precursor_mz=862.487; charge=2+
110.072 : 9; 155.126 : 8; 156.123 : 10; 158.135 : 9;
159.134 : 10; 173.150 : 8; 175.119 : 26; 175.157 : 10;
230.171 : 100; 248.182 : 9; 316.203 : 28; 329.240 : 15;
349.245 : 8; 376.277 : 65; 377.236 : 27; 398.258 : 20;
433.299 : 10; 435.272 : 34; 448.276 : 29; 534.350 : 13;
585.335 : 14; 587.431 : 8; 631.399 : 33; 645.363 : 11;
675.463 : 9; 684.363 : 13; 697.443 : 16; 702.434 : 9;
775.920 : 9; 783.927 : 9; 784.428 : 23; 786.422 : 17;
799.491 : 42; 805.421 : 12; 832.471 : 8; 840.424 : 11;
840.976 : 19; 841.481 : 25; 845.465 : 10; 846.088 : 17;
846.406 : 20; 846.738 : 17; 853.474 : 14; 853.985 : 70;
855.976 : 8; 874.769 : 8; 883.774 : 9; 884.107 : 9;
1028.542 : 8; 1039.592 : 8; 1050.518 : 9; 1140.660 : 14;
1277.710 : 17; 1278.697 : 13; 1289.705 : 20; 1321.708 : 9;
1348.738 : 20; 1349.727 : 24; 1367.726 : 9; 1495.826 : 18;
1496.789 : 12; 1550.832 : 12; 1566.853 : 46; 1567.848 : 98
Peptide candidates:
- (+229.16)-K(+229.16)SEEEIDFLR [90%]
Mods: a TMT 6/10/11-plex tag on the N-terminus and a TMT 6/10/11-plex tag on K1; Molecular formula: C71[13C]8H128N16[15N]2O24; Explained intensity: 23%; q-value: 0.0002; Protein: Eukaryotic translation initiation factor 3 subunit L (Eif3l, A0A8I5ZLD0); Protein's organism: Rattus norvegicus; Neutral mass: 1722.959 Da; Residues whose order the peaks leave open: E3-D7, F8-L9
Fragment annotation: y1 = 175.119; intact tag = 230.171; y3 = 435.272; b1 = 587.431; b7²⁺ = 645.363; prec-H2O²⁺ = 853.474; prec-NH3²⁺ = 853.985; y8 = 1050.518; b7 = 1289.705

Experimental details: Sample source (organism): Rattus norvegicus. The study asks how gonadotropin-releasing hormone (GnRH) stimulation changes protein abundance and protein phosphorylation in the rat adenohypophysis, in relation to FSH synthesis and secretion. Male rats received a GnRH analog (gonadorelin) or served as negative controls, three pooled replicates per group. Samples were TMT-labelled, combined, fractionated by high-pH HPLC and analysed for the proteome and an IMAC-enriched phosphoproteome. Sample conditions: material: adenohypophysis; multiplexed conditions: negative control and GnRH (gonadorelin) treated. The protease here was trypsin. Peptides were fragmented with HCD and the spectra were recorded on Q Exactive HF.